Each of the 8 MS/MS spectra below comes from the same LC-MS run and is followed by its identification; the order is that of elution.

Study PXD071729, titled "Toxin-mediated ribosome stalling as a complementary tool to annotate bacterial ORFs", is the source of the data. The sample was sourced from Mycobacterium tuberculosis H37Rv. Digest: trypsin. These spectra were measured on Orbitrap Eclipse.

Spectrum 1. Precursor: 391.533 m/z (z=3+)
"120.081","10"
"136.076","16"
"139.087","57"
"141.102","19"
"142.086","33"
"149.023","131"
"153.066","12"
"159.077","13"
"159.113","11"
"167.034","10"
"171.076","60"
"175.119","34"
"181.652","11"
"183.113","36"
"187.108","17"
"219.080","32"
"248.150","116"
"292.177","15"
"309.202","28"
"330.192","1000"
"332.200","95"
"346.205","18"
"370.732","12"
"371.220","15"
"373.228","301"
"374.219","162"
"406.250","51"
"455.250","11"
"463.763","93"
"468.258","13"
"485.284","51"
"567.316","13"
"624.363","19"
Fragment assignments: y1 175.119 | y4 485.284 | y6++ 370.732 | y7++ 406.250 | y8++ 463.763 | y4-NH3 468.258 | y5-NH3 624.363 | y8-NH3++ 455.250 | a2 219.080
Proposed peptides:
1. DMDAVRPVNR	90%
Observed mass: 1171.577 Da

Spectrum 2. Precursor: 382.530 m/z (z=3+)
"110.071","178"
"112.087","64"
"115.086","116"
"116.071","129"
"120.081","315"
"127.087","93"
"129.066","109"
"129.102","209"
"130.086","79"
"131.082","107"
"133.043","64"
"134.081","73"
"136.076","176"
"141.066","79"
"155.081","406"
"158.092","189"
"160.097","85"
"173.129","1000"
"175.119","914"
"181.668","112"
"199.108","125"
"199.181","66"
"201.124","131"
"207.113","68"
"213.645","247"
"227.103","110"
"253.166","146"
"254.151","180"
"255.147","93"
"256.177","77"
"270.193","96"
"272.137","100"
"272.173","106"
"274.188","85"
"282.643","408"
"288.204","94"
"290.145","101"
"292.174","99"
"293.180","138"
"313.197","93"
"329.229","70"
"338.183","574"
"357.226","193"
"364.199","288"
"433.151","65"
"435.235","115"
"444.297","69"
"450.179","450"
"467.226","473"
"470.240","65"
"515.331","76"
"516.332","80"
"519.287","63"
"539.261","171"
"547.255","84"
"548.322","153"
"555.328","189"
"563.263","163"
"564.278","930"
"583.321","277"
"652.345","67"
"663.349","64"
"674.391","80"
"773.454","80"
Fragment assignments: y1 175.119 | y2 290.145 | y3 450.179 | y4 563.263 | b2 270.193 | b3 357.226 | b5 583.321 | y1-NH3 158.092 | y2-H2O 272.137 | y3-NH3 433.151 | b2-NH3 253.166 | b2-NH3++ 127.087 | a3 329.229 | a5 555.328 | Imm-R-NH3 112.087 | Imm-C(cam) 133.043
Proposed peptides:
1. LRSPELC(cam)DR	99%
Observed mass: 1144.568 Da

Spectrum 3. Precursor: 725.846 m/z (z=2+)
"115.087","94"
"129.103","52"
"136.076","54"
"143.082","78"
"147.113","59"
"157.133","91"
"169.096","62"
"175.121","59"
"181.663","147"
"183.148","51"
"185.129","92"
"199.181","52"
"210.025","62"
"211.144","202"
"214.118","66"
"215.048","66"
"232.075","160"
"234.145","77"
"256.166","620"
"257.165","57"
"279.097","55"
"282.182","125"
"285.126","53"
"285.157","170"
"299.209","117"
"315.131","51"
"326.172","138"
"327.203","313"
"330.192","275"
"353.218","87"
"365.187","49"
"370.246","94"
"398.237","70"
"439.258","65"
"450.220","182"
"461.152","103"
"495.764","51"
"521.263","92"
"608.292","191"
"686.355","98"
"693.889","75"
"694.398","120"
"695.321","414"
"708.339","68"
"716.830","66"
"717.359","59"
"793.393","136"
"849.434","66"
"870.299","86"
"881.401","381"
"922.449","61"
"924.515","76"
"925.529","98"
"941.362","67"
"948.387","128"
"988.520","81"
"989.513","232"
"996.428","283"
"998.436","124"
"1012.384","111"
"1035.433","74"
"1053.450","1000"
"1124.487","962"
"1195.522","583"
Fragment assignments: y1 147.113 | y2 234.145 | y4 450.220 | y5 521.263 | y6 608.292 | y7 695.321 | y8 881.401 | y9 996.428 | y10 1053.450 | y11 1124.487 | y12 1195.522 | b2 143.082 | b3 256.166 | b4 327.203 | b5 398.237 | y1-H2O 129.103 | y10-H2O 1035.433 | a2 115.087 | a4 299.209 | a5 370.246 | int(AL-CO) 157.133 | int(AL) 185.129 | int(AAGD) 315.131
Proposed peptides:
1. AALAAGDWSSASESK	99%
Observed mass: 1449.677 Da

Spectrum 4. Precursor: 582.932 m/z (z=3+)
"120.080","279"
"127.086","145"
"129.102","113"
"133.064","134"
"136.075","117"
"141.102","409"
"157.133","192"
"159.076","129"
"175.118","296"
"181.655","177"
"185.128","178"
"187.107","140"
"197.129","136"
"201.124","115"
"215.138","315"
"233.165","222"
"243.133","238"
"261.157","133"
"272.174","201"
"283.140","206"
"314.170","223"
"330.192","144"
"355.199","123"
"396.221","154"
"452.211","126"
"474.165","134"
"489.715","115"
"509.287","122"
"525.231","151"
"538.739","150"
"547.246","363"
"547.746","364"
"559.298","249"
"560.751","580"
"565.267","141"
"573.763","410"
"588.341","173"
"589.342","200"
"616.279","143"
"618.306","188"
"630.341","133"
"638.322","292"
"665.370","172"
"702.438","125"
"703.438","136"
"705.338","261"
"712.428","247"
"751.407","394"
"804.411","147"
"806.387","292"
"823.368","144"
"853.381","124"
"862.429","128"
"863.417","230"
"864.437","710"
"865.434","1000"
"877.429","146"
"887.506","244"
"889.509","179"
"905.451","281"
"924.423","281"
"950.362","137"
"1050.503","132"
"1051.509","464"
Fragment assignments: y1 175.118 | y5 559.298 | y6 630.341 | y10++ 547.746 | y11++ 616.279 | y15++ 823.368 | b2 159.076 | y4-NH3++ 243.133 | y10-H2O++ 538.739
Proposed peptides:
1. TGDEIHTSM(ox)EAGPMVR	90%
Observed mass: 1745.774 Da

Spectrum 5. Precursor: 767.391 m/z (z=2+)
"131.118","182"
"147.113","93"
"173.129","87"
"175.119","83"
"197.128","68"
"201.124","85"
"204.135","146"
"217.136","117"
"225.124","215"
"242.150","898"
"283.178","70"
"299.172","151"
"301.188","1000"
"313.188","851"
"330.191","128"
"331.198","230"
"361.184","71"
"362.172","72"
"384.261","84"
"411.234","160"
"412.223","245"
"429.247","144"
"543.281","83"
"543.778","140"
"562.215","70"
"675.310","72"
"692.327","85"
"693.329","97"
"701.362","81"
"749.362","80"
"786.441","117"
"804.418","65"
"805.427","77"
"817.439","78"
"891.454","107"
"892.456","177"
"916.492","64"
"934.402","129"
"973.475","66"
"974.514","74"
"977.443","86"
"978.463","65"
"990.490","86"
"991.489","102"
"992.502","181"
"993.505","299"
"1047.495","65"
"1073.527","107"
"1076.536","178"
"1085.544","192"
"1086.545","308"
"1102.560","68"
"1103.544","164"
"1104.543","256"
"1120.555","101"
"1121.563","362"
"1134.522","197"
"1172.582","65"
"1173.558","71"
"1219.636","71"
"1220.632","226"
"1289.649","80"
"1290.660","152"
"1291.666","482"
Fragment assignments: y1 147.113 | y3 331.198 | y8 817.439 | y10 1076.536 | y13 1289.649 | y3-H2O 313.188 | a2 217.136
Proposed peptides:
1. MLGGVC(cam)VNTGTIPSK	90%
Observed mass: 1532.767 Da
Likely co-fragmented peptide: IQAVQTSDFIQPGK/2 at m/z 766.41, with y2 204.135 | b2 242.150 | y3 301.188 | y4 429.247 | y7 804.418 | y8 891.454 | b9 990.490 | y9 992.502 | y10 1120.555 | y11 1219.636 | y12 1290.660

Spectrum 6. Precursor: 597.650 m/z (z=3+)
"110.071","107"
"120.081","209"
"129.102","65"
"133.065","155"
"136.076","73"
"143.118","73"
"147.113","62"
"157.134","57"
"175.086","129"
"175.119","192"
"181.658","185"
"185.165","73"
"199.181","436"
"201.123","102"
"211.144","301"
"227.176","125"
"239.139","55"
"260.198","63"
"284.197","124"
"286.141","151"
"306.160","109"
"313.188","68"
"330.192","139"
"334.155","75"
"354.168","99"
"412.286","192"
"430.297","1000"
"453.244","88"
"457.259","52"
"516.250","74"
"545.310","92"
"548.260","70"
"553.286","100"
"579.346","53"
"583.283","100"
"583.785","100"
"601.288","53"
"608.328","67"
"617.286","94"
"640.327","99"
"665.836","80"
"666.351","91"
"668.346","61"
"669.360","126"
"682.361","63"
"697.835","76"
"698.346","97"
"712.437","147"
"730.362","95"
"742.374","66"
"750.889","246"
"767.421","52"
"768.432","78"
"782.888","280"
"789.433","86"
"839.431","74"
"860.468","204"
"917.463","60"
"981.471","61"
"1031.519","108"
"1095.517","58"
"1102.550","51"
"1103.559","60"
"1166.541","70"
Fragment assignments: y1 175.119 | y5 617.286 | y6 730.362 | y9 981.471 | y10 1095.517 | y10++ 548.260 | y11 1166.541 | y11++ 583.785 | y12++ 640.327 | y13++ 697.835 | y15++ 782.888 | y16++ 839.431 | b2 227.176 | b3 284.197 | y5-CH4SO 553.286 | y10-CH4SO 1031.519 | y11-CH4SO 1102.550 | y13-CH4SO++ 665.836 | y15-CH4SO++ 750.889 | a2 199.181 | int(GLD) 286.141 | Imm-H 110.071 | y11-CH4SO 13C 1103.559
Proposed peptides:
1. LLGLDLANGGHLTHGM(ox)R	99%
Observed mass: 1789.928 Da

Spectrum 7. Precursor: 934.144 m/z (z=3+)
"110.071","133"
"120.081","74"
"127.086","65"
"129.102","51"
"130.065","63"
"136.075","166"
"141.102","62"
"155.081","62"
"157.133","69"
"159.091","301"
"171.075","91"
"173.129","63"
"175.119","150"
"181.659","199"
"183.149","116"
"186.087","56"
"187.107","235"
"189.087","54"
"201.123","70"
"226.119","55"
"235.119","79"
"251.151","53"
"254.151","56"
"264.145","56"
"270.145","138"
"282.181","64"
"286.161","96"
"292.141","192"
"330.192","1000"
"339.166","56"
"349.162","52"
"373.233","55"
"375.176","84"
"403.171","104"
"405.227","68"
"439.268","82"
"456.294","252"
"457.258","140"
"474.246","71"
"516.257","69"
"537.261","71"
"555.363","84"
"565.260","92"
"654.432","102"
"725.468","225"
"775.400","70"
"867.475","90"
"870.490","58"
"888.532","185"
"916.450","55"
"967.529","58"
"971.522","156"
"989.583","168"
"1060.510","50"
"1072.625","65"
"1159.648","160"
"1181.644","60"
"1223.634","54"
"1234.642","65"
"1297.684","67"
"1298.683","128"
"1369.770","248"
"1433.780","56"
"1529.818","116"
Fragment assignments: y1 175.119 | y4 456.294 | y5 555.363 | y6 654.432 | y7 725.468 | y8 888.532 | y9 989.583 | y13 1433.780 | b2 189.087 | y4-NH3 439.268 | y11-CH4SO 1159.648 | y14-CH4SO 1529.818 | b2-H2O 171.075 | b3-H2O 270.145 | int(PAL) 282.181 | int(PGH) 292.141 | int(PGHI) 405.227 | int(PGHIC(cam)) 565.260 | Imm-H 110.071 | Imm-Y 136.075 | Imm-W 159.091
Proposed peptides:
1. TSVWTVEPGHIC(cam)PISM(ox)TYAVVPALR	90%
Observed mass: 2799.410 Da

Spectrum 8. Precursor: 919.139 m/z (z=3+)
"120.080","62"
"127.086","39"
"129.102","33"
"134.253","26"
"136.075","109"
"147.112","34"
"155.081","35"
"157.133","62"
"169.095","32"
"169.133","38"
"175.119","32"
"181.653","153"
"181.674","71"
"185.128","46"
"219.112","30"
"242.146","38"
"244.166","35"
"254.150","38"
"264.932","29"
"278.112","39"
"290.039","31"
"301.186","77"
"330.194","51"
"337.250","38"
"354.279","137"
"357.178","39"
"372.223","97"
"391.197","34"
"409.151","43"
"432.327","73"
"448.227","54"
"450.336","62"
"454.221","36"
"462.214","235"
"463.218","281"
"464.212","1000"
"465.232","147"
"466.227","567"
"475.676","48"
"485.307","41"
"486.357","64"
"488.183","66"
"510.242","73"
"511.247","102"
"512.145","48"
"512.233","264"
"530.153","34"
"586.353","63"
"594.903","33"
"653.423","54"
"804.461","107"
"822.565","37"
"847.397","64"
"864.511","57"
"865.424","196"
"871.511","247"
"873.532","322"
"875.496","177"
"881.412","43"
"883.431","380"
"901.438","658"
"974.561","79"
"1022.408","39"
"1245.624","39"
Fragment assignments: y1 147.112 | y2 244.166 | y3 301.186 | y4 372.223 | y5 485.307 | y6 586.353 | y8 804.461 | y9 875.496 | y10 974.561 | b2 185.128 | b3 242.146 | b4 357.178 | y1-H2O 129.102 | a2 157.133 | Imm-F 120.080 | Imm-Y 136.075
Proposed peptides:
1. ALGDLGPVIYNMYGSTEVAFATIAGPK	90%
Observed mass: 2754.395 Da